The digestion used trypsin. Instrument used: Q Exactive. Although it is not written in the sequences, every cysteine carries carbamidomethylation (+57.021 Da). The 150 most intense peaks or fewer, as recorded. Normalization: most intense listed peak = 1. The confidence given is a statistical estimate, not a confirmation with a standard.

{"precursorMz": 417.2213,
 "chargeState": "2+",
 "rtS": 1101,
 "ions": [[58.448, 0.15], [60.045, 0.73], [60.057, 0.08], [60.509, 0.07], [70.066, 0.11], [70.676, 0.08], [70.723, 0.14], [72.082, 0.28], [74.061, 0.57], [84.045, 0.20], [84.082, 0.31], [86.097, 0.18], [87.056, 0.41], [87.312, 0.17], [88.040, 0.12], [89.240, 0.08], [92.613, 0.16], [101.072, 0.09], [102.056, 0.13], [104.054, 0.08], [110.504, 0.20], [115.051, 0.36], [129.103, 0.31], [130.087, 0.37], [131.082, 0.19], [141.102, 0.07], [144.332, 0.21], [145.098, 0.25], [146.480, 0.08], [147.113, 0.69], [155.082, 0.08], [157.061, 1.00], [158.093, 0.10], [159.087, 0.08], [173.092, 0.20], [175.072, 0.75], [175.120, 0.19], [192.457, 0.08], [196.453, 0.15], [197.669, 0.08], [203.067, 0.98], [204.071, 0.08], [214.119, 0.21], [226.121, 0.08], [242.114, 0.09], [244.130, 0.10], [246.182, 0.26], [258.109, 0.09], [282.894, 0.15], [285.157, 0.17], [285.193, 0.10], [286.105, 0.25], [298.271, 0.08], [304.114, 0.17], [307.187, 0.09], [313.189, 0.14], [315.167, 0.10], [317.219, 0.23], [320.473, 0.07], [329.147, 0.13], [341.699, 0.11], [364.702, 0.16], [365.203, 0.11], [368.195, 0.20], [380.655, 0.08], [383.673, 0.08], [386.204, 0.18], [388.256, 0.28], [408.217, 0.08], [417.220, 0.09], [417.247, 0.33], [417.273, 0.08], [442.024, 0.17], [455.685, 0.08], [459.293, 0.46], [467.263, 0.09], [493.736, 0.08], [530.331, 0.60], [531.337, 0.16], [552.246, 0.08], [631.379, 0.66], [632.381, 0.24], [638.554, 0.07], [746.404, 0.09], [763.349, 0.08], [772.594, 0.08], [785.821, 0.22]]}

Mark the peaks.
203.067 b2, 175.072 a2, 60.045 a1, 147.113 y1, 631.379 y7, 530.331 y6, 74.061 imm T, 459.293 y5, 130.087 y1-NH3, 129.103 y1-H2O, 84.082 imm K-NH3, 388.256 y4, 72.082 imm V, 246.182 y2, 286.105 b3-H2O, 145.098 int TA-CO, 632.381 y7 isotope, 317.219 y3, 214.119 int AAA, 173.092 int TA, 285.157 int AAAA, 304.114 b3, 364.702 y8-H2O^2, 531.337 y6 isotope, 313.189 int AAAV, 88.040 imm D, 365.203 y8-H2O^2 isotope, 244.130 int TAA, 315.167 int TAAA, 746.404 y8, 307.187 y7-H2O^2, 417.220 parent^2, 155.082 int TA-H2O, 408.217 parent-H2O^2, 226.121 int TAA-H2O, 204.071 b2 isotope

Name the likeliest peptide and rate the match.
SDTAAAAVK
Probability: 0.99
Alternative assignments: n/a

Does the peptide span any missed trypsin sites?
No missed cleavages.